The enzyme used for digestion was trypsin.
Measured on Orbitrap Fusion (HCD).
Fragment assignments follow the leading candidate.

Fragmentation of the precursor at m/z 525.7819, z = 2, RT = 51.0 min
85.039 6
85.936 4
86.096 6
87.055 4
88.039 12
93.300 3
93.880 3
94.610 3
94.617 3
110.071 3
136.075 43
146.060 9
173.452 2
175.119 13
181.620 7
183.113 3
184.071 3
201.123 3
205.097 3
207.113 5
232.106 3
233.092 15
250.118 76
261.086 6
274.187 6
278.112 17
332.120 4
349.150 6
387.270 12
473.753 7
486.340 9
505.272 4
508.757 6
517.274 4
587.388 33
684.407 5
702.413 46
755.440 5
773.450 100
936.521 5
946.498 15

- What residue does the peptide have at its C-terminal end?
  Arginine (R).

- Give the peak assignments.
  - y1 +R, 175.119
- y2 +V, 274.187
- y3 +L, 387.270
- y4 +V, 486.340
- y5 +T, 587.388
- y6 +D, 702.413
- y7 +A, 773.450
- y8 +Y, 936.521
- b2 +NY, 278.112
- b3 +A, 349.150
- y6-H2O, 684.407
- y7-H2O, 755.440
- b2-NH3, 261.086
- b3-NH3, 332.120
- a1, 87.055
- a2, 250.118
- prec-NH3^2, 517.274
- internal TV-H2O, 183.113
- internal TV, 201.123
- imm L/I, 86.096
- imm D, 88.039
- imm Y, 136.075

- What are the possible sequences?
  NYADTVLVR
Conf.: confident